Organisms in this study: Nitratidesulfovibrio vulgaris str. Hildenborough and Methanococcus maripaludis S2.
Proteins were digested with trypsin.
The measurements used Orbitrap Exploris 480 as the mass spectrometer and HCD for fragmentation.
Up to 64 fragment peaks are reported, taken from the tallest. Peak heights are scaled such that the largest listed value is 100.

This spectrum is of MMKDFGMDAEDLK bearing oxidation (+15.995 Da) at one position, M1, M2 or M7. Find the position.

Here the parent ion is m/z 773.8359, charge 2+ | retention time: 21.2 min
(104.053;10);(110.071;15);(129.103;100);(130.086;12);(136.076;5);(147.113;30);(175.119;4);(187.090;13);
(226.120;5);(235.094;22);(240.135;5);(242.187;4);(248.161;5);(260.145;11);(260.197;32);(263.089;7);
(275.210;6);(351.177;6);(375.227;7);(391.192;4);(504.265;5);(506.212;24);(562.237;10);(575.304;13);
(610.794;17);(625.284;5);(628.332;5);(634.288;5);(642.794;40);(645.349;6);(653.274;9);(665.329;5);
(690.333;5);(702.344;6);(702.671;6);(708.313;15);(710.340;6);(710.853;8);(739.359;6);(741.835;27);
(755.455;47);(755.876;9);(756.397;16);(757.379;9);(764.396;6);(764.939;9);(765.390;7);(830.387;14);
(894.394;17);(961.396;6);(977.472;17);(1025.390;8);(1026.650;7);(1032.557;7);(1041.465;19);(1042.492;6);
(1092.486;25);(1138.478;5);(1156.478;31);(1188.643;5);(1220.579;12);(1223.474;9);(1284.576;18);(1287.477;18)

The site is M7, and the peptide is written MMKDFGM(ox)DAEDLK. On the basis of b4 at 506.212, y11^2+ at 642.794 and y10 at 1156.478, the site that fits is M7, not M2. M7 fits b4 at 506.212, y11^2+ at 642.794 and y10 at 1156.478; the alternative, M1, fails to.

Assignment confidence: 99%
Labelled peaks:
mz,ion
104.053,imm. M
129.103,y1-H2O
130.086,y1-NH3
147.113,y1
235.094,a2
242.187,y2-H2O
260.145,internal MK
260.197,y2
263.089,b2
375.227,y3
504.265,y4
506.212,b4
575.304,y5
610.794,y11-CH4SO^2+
625.284,a5
634.288,y11-NH3^2+
642.794,y11^2+
653.274,b5
690.333,y6
708.313,y12^2+
741.835,parent-CH4SO^2+
830.387,y8-CH4SO
894.394,y8
1025.390,b9-H2O
1041.465,y9
1092.486,y10-CH4SO
1138.478,y10-H2O
1156.478,y10
1220.579,y11-CH4SO
1223.474,b11-CH4SO
1284.576,y11
1287.477,b11